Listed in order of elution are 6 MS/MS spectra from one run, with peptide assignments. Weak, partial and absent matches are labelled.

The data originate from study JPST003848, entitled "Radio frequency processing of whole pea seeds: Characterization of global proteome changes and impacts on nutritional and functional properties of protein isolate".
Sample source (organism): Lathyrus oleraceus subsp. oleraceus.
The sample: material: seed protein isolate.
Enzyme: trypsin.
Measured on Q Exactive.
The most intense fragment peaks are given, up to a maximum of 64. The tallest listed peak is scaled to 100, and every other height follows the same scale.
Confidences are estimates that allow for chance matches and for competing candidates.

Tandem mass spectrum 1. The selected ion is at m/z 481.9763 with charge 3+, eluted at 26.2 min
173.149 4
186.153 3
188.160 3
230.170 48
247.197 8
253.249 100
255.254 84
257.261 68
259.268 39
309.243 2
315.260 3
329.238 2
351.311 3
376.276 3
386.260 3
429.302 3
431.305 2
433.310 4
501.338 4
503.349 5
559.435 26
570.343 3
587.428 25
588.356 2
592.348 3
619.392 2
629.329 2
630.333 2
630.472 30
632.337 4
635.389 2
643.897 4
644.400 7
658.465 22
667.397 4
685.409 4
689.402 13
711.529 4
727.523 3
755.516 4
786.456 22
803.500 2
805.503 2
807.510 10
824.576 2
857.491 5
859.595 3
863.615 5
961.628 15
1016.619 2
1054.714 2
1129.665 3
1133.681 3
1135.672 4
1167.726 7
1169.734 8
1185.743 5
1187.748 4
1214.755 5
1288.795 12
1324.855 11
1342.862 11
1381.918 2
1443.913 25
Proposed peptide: (+229.16)-K(+229.16)APPK(+229.16)DT, probable
Theoretical neutral mass: 1442.9065 Da; Mass error: +0.4 ppm; From protein: Proteasome subunit alpha type (KIW84_043071, A0A9D5AU69); Protein positions: 243-249; Neutral mass: 1442.907 Da; Order not fixed by the main ion series: K5-D6
Ion assignments:
173.149 4 ?
186.153 3 ?
188.160 3 ?
230.170 48 tag ion
247.197 8 ?
253.249 100 ?
255.254 84 ?
257.261 68 ?
259.268 39 ?
309.243 2 ?
315.260 3 ?
329.238 2 ?
351.311 3 ?
376.276 3 ?
386.260 3 ?
429.302 3 ?
431.305 2 ?
433.310 4 ?
501.338 4 ?
503.349 5 ?
559.435 26 a1
570.343 3 internal PK(+229.16)D
587.428 25 b1
588.356 2 ?
592.348 3 y3
619.392 2 ?
629.329 2 ?
630.333 2 ?
630.472 30 a2
632.337 4 ?
635.389 2 ?
643.897 4 ?
644.400 7 ?
658.465 22 b2
667.397 4 internal PPK(+229.16)D
685.409 4 ?
689.402 13 y4
711.529 4 ?
727.523 3 a3
755.516 4 b3
786.456 22 y5
803.500 2 ?
805.503 2 ?
807.510 10 ?
824.576 2 ?
857.491 5 y6
859.595 3 ?
863.615 5 ?
961.628 15 ?
1016.619 2 ?
1054.714 2 ?
1129.665 3 ?
1133.681 3 ?
1135.672 4 ?
1167.726 7 ?
1169.734 8 ?
1185.743 5 ?
1187.748 4 ?
1214.755 5 ?
1288.795 12 ?
1324.855 11 b6
1342.862 11 ?
1381.918 2 ?
1443.913 25 precursor

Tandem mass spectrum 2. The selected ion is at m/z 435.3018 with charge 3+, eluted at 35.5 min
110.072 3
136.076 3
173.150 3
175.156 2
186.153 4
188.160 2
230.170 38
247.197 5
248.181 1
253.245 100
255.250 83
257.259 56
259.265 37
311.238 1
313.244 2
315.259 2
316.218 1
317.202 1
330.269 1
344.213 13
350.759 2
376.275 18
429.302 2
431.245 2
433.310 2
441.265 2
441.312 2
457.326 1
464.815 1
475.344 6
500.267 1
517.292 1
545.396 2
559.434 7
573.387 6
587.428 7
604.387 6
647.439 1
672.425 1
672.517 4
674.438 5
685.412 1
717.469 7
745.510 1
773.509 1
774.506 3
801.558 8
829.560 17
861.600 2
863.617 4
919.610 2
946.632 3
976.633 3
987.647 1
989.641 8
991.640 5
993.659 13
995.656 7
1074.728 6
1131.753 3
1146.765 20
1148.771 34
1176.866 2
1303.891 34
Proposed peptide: none found
Neutral mass: 1302.884 Da

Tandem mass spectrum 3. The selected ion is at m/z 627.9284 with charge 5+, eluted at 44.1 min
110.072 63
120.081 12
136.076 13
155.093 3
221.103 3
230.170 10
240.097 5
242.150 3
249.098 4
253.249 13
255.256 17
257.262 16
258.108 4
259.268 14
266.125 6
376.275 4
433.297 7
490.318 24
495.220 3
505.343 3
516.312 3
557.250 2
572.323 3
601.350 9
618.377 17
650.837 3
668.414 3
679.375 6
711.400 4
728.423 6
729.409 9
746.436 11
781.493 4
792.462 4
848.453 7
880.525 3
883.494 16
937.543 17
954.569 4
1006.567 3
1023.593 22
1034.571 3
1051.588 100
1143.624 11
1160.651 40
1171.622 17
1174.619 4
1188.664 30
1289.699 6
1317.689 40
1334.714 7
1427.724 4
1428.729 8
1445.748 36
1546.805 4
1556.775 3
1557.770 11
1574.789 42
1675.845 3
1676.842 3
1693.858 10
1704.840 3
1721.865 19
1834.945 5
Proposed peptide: unassigned
Neutral mass: 3134.606 Da
Several fragments fit a peptide of similar m/z: (+229.16)-RFYLAGNHEQEFLQYQHQQGGK(+229.16), 5+, precursor 628.13. Ions: y1 376.275, y2 433.297, y3 490.318, y4 618.377, y5 746.436, b5 880.525, y6 883.494, b6 937.543, b7 1051.588, y8 1174.619, b9 1317.689, b10 1445.748, b11 1574.789, b12 1721.865, b13 1834.945

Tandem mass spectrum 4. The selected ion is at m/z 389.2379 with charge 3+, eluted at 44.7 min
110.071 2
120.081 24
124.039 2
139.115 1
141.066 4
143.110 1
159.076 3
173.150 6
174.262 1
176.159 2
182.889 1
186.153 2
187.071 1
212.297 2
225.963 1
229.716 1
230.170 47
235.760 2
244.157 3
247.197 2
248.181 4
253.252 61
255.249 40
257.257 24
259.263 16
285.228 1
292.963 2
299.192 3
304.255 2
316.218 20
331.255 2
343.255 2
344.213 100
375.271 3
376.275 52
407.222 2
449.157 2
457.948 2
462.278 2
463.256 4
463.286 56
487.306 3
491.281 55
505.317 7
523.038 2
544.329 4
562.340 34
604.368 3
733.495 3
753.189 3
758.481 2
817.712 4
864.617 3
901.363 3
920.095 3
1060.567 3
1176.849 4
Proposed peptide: (+229.16)-IGGFGEK(+229.16), uncertain
Neutral mass: 1164.692 Da
Ion assignments:
110.071 2 ?
120.081 24 immonium F
124.039 2 ?
139.115 1 ?
141.066 4 ?
143.110 1 ?
159.076 3 ?
173.150 6 ?
174.262 1 ?
176.159 2 ?
182.889 1 ?
186.153 2 ?
187.071 1 ?
212.297 2 ?
225.963 1 ?
229.716 1 ?
230.170 47 tag ion
235.760 2 ?
244.157 3 y2-H2O(2+)
247.197 2 ?
248.181 4 ?
253.252 61 ?
255.249 40 ?
257.257 24 ?
259.263 16 ?
285.228 1 ?
292.963 2 ?
299.192 3 ?
304.255 2 ?
316.218 20 ?
331.255 2 ?
343.255 2 b1
344.213 100 ?
375.271 3 ?
376.275 52 y1
407.222 2 ?
449.157 2 ?
457.948 2 ?
462.278 2 ?
463.256 4 ?
463.286 56 ?
487.306 3 y2-H2O
491.281 55 ?
505.317 7 y2
523.038 2 ?
544.329 4 y3-H2O
562.340 34 y3
604.368 3 b4
733.495 3 ?
753.189 3 ?
758.481 2 ?
817.712 4 ?
864.617 3 ?
901.363 3 ?
920.095 3 ?
1060.567 3 ?
1176.849 4 ?

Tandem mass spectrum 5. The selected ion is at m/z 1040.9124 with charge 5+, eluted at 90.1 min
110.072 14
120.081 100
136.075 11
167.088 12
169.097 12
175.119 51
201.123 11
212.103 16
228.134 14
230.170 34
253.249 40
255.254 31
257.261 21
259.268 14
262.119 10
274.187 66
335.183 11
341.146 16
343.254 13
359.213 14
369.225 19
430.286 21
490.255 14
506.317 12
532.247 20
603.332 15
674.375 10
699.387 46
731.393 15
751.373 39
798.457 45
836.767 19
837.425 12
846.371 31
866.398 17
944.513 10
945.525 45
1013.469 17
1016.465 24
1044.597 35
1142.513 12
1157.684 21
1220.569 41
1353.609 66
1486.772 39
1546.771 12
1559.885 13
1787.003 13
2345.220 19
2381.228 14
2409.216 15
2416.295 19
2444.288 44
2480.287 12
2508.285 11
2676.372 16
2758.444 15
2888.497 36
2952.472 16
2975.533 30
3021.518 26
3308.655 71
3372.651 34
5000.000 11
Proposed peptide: none found
Neutral mass: 5199.526 Da

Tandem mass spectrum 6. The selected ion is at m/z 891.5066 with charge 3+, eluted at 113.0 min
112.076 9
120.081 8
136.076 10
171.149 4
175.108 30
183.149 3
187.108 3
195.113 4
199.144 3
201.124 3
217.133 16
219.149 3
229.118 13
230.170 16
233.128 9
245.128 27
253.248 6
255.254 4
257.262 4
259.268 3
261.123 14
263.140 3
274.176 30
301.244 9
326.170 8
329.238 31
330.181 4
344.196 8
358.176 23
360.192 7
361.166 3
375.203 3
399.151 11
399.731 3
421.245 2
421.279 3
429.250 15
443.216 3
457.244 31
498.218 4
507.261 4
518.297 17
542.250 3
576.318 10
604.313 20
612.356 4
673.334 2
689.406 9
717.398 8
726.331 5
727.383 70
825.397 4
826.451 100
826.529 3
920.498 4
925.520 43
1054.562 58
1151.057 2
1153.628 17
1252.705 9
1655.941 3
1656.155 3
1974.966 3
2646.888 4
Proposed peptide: unidentified
Neutral mass: 2671.498 Da